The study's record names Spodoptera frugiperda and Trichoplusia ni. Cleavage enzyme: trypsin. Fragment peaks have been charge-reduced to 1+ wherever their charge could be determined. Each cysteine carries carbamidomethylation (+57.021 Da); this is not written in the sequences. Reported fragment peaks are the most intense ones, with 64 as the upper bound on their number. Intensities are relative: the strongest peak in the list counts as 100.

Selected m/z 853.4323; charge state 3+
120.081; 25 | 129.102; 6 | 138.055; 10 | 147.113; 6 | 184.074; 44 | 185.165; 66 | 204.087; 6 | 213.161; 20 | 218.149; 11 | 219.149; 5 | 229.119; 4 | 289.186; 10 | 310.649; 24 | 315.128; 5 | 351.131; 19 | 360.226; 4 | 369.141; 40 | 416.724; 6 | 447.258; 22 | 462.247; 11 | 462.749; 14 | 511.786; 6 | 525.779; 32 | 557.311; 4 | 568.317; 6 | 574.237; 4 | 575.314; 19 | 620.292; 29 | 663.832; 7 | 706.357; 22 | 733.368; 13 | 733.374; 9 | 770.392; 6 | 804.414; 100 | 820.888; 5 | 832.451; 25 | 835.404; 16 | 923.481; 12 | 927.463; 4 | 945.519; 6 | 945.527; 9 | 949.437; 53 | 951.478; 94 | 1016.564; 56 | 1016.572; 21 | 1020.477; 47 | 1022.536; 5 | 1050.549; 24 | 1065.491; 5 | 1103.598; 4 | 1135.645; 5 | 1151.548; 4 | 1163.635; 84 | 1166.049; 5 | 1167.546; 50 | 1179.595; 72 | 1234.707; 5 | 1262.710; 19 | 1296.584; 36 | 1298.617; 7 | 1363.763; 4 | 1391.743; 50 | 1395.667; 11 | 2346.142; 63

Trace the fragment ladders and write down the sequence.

At charge 3+, a precursor m/z of 853.4323 gives a neutral mass of 2557.275 Da.

y series read C-terminus first; origin at water plus a proton (19.018):
y1 147.113: +128.095 = K
y2 218.149: +71.036 = A
y3 289.186: +71.037 = A
y4 360.226: +71.040 = A
y5 447.258: +87.032 = S
y6 575.314: +128.056 = Q
y7 706.357: +131.043 = M
y8 835.404: +129.047 = E
y9 949.437: +114.033 = N
y10 1020.477: +71.040 = A
y11 1167.546: +147.069 = F
y12 1296.584: +129.038 = E
y13 1395.667: +99.083 = V
y(n) 2346.142: +950.475 = a gap (residues unknown)
End of the y ladder to MH+: 212.14 = a gap, perhaps L/I + V

b-ion series, N-terminus onward, starting at 1.007 (a proton):
b2 213.161: +212.154 = a gap, perhaps L/I + V
b(n) 832.451: +619.290 = a gap (residues unknown)
b(n) 945.527: +113.076 = L/I
b(n) 1016.564: +71.037 = A
b(n) 1163.635: +147.071 = F
b(n) 1262.710: +99.075 = V
b(n) 1391.743: +129.033 = E

Putting the steps together: {212.154}{619.290}LAFVEFANEMQSAAAK. This is not a full sequence. L = Leu or Ile.

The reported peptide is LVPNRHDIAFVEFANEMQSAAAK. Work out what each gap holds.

212.154: LV, 212.152 by calculation
619.290: PNRHD, 619.283 by calculation
Total: 2557.275 Da calculated, 2557.275 Da from the precursor.

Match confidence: 99%
What each peak is:
* 1163.635 = b10
* 185.165 = a2
* 2346.142 = y21
* 1016.564 = b9
* 949.437 = y9
* 1167.546 = y11
* 1391.743 = b12
* 1020.477 = y10
* 1296.584 = y12
* 620.292 = PNRHD internal
* 832.451 = b7
* 120.081 = F immonium
* 447.258 = y5
* 706.357 = y7
* 213.161 = b2
* 575.314 = y6
* 1262.710 = b11
* 835.404 = y8
* 218.149 = y2
* 1395.667 = y13
* 289.186 = y3
* 733.374 = PNRHDI internal
* 945.527 = b8
* 147.113 = y1
* 129.102 = y1-H2O
* 416.724 = b7++
* 1135.645 = a10
* 315.128 = ANE internal
* 1234.707 = a11
* 557.311 = y6-H2O
* 229.119 = DI internal
* 360.226 = y4